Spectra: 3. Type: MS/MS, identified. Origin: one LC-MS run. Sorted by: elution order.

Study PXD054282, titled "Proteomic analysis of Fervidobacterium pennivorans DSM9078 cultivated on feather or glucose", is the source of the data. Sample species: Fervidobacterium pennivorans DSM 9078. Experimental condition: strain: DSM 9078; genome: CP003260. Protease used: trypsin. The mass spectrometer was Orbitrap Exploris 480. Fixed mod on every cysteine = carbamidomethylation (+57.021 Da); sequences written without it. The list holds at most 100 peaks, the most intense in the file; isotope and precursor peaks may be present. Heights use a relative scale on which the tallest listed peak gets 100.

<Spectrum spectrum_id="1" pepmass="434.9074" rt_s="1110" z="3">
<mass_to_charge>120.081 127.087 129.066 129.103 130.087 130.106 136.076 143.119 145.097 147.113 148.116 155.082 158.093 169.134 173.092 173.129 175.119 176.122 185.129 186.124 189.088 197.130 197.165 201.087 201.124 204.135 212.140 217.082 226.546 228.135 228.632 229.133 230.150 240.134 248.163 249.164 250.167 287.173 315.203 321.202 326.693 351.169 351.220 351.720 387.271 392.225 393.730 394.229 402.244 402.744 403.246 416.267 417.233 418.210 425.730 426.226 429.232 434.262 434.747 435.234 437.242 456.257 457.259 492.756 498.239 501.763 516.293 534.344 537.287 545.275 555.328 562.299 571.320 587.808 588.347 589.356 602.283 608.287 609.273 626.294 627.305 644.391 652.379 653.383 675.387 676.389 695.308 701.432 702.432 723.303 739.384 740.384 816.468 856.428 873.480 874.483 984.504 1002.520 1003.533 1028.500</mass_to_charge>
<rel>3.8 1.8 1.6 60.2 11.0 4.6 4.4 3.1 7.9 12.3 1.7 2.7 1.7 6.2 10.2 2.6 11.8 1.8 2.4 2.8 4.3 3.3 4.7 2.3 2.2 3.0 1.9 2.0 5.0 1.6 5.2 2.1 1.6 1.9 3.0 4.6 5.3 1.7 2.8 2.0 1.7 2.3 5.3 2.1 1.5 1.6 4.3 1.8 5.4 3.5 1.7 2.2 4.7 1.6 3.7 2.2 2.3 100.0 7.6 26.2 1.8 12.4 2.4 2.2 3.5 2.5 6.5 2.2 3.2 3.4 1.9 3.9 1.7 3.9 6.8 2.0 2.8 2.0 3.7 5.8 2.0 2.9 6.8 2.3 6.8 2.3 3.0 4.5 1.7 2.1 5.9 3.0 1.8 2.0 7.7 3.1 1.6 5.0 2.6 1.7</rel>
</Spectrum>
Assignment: KTAEGDIGRLDK, probability 0.90
Elemental formula: C54H95N17O20
Protein: Transcriptional regulator (Ferpe_2047, H9UF01)
Position in protein: 174-185
Order taken from the database: G8-D11
Marked peaks: 129.10 y1-H2O, 130.09 y1-NH3, 130.11 y1-H2O isotope, 147.11 y1, 148.12 y1 isotope, 212.14 b2-H2O, 230.15 b2, 351.22 y6++, 351.72 y6++ isotope, 429.23 precursor-NH3+++, 437.24 y8++, 492.76 y9-H2O++, 501.76 y9++, 537.29 y10++, 571.32 y5-NH3, 587.81 y11++, 588.35 y5, 589.36 y5 isotope, 602.28 b6, 701.43 y6, 702.43 y6 isotope, 816.47 y7, 873.48 y8, 874.48 y8 isotope, 984.50 y9-H2O, 1002.52 y9, 1003.53 y9 isotope

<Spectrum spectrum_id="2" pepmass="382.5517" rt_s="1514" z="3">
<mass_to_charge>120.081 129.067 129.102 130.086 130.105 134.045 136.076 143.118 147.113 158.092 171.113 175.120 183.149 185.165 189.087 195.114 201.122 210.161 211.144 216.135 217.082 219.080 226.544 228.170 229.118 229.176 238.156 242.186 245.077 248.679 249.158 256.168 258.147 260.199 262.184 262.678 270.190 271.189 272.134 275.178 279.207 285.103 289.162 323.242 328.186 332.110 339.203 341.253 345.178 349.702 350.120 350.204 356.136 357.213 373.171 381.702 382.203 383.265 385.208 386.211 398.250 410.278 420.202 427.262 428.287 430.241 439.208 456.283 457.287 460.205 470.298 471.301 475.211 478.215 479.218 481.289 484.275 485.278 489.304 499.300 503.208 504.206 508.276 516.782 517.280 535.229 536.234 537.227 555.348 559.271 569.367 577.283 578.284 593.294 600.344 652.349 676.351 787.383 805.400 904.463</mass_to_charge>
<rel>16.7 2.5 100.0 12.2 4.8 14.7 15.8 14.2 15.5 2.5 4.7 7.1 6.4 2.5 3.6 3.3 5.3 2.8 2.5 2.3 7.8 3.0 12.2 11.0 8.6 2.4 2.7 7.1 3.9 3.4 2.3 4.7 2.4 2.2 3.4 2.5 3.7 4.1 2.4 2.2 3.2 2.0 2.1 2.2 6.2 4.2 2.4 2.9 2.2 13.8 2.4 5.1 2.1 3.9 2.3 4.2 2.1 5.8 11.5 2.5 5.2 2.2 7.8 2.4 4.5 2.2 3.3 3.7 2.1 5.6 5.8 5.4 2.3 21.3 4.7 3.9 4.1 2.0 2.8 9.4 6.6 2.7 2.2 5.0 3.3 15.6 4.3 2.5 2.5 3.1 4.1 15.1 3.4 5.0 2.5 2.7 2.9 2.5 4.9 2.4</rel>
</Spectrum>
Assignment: IKVEVVKSED, probability 0.99
Elemental formula: C50H88N12O18
Protein: Large ribosomal subunit protein bL9 (rplI, H9UDB2)
Position in protein: 141-150
Order taken from the database: S8-E9
Marked peaks: 134.05 y1, 242.19 b2, 245.08 y2-H2O, 323.24 b3-H2O, 332.11 y3-H2O, 341.25 b3, 350.12 y3, 460.21 y4-H2O, 470.30 b4, 478.22 y4, 479.22 y4 isotope, 516.78 y9++, 517.28 y9++ isotope, 559.27 y5-H2O, 569.37 b5, 577.28 y5, 578.28 y5 isotope, 676.35 y6, 787.38 y7-H2O, 805.40 y7, 904.46 y8

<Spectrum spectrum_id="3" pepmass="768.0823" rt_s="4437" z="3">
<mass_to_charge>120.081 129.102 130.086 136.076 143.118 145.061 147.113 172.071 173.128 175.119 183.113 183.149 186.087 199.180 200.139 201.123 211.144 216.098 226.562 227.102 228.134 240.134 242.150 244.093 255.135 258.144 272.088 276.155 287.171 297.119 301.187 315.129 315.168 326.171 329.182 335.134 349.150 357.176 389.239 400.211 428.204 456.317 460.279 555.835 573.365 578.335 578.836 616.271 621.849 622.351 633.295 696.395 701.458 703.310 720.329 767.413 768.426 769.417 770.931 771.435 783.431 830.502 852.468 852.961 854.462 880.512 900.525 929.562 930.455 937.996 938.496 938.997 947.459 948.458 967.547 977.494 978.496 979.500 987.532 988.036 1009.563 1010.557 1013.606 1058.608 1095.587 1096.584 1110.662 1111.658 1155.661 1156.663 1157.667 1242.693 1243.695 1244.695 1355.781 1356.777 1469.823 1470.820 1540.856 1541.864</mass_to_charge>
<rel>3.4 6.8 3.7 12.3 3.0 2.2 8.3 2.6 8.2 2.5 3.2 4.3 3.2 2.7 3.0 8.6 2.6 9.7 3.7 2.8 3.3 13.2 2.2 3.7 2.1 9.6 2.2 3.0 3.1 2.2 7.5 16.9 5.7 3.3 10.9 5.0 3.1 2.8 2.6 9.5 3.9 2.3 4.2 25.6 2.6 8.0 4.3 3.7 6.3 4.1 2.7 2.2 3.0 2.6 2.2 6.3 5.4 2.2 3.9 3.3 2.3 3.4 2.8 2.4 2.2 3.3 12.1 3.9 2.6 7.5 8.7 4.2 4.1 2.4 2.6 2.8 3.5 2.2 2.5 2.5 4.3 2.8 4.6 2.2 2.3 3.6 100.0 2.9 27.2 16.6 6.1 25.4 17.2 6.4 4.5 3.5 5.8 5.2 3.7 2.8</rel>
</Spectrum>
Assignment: LSGAVGNYANISPEVEKIALEK, probability 0.99
Elemental formula: C102H168N26O34
Protein: Adenylosuccinate lyase (Ferpe_1988, H9UEU3)
Position in protein: 180-201
Order taken from the database: L1-S2, G6-N7
Marked peaks: 129.10 y1-H2O, 130.09 y1-NH3, 136.08 imm Y, 147.11 y1, 173.13 a2, 183.11 b2-H2O, 201.12 b2, 216.10 SGA internal, 228.13 GAV internal, 240.13 b3-H2O, 258.14 b3, 276.16 y2, 301.19 a4, 315.17 NIS internal, 326.17 PEV internal, 329.18 b4, 335.13 GNY internal, 349.15 NYA internal, 389.24 y3, 460.28 y4, 573.37 y5, 578.34 y10++, 578.84 y10++ isotope, 621.85 y11++, 622.35 y11++ isotope, 696.40 PEVEKI internal, 701.46 y6, 770.93 y14++, 771.44 y14++ isotope, 830.50 y7, 852.47 y15++, 929.56 y8, 938.00 y17++, 938.50 y17++ isotope, 939.00 y17++ 2nd isotope, 947.46 b10, 948.46 b10 isotope, 987.53 y18++, 988.04 y18++ isotope, 1058.61 y9, 1155.66 y10, 1156.66 y10 isotope, 1157.67 y10 2nd isotope, 1242.69 y11, 1243.70 y11 isotope, 1244.70 y11 2nd isotope, 1355.78 y12, 1356.78 y12 isotope, 1469.82 y13, 1470.82 y13 isotope, 1540.86 y14, 1541.86 y14 isotope